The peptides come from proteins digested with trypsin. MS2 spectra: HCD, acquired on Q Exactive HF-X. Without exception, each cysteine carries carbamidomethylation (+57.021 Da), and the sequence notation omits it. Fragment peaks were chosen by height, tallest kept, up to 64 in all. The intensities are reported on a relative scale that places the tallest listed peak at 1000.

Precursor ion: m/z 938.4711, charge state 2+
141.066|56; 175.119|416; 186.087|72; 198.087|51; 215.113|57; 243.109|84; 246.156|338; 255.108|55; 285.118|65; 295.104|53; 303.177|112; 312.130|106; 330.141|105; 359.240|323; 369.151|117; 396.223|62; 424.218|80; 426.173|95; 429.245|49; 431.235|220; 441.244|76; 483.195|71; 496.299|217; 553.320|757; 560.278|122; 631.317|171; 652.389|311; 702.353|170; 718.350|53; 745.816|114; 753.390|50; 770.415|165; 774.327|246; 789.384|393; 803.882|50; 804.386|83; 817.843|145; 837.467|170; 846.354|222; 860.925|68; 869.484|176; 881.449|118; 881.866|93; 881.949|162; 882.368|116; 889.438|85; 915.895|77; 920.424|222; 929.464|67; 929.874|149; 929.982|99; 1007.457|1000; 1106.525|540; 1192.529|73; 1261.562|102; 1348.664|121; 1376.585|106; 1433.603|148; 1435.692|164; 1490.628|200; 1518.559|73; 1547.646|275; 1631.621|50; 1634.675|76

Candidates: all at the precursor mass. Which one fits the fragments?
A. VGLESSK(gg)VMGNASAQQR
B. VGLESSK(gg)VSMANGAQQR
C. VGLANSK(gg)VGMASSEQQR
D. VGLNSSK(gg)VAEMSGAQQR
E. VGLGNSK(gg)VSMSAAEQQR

E, that is, VGLGNSK(gg)VSMSAAEQQR.

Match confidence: 99%
Labelled peaks: {"y1": 175.12, "y2": 303.18, "b5-17": 424.22, "SK(gg)V internal": 429.25, "y3": 431.24, "b5": 441.24, "y4": 560.28, "y5": 631.32, "y6": 702.35, "y12(2+)": 718.35, "b7-17": 753.39, "b7": 770.42, "y7": 789.38, "y14(2+)": 803.88, "y14(2+)+i": 804.39, "b8": 869.48, "y8": 920.42, "p-18(2+)": 929.46, "y9": 1007.46, "y10": 1106.53, "y11": 1348.66, "y12": 1435.69}